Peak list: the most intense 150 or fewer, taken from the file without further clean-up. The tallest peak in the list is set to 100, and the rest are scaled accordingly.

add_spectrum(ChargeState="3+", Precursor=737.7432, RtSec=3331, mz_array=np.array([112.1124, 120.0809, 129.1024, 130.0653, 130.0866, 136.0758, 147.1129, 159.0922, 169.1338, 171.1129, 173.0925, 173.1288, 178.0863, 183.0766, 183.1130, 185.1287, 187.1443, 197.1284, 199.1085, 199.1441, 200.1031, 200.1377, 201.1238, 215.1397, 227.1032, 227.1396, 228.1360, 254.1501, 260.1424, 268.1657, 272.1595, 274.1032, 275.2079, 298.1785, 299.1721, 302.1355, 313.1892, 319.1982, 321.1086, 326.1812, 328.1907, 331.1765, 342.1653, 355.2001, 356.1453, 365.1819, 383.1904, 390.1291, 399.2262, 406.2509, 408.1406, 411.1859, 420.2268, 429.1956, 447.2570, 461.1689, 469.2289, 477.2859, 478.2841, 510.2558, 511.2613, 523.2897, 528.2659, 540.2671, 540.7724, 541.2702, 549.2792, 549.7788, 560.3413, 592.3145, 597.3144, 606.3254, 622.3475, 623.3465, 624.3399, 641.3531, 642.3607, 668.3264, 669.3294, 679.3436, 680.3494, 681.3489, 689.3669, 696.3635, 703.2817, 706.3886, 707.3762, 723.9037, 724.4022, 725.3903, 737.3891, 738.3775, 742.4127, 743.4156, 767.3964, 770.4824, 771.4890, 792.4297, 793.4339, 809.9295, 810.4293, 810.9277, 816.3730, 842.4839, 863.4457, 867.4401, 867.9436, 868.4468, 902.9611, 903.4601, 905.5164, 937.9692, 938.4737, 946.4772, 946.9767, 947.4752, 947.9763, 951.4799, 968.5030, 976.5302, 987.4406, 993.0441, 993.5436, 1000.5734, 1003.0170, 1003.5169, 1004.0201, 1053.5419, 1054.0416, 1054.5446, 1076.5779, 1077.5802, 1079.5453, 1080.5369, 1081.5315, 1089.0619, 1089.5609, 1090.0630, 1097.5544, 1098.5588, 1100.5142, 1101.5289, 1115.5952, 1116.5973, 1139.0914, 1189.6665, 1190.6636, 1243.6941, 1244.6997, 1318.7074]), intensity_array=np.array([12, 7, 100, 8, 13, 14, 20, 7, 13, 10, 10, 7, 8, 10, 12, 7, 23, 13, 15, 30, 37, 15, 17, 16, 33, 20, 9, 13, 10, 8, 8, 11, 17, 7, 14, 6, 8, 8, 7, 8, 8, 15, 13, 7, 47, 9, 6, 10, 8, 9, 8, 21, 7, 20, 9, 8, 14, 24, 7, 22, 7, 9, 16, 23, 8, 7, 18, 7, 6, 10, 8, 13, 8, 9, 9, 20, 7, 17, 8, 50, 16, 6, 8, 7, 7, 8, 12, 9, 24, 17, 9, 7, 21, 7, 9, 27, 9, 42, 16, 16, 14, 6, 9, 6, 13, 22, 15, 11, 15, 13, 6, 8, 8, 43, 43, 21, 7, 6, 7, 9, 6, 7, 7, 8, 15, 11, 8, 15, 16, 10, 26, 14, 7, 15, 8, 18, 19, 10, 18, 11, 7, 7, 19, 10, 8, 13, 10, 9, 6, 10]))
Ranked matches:
* (+26.02)-ISDSVLVDIKDTEPLIQTAK (prob. 85%)
* something else (prob. 15%)
Mods: an acetaldehyde adduct on the N-terminus | Calculated mass: 2210.2046 Da | Error: +1.4 ppm | Source protein: T-complex protein 1 subunit epsilon (CCT5, P48643) | Location: 151-170 | Residues whose order the peaks leave open: I1-S2, V7-I9, T12-E13, P14-L15, T18-A19
Marked peaks:
y1	147.1129
y3	319.1982
y4	447.2570
y5	560.3413
y7	770.4824
y9	1000.5734
y10	1115.5952
y11	1243.6941
y11++	622.3475
y15++	842.4839
y18++	993.0441
b2	227.1396
b3	342.1653
b4	429.1956
b5	528.2659
b6	641.3531
b11++	606.3254
y1-H2O	129.1024
y1-NH3	130.0866
y2-H2O	200.1377
y2-NH3	201.1238
y5-NH3++	272.1595
b4-H2O	411.1859
b5-H2O	510.2558
b6-H2O	623.3465
a1	112.1124
a2	199.1441
internal DSV	302.1355
b5-H2O isotope	511.2613
b6 isotope	642.3607
y7 isotope	771.4890
y18++ isotope	993.5436
y10 isotope	1116.5973
y11 isotope	1244.6997

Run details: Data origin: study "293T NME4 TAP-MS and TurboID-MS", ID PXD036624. The sample under study is from Homo sapiens. The sample: strain: HEK293T; material: cells; treatment: bait: NME4. Digestion was done with trypsin. These are HCD spectra acquired on Q Exactive HF.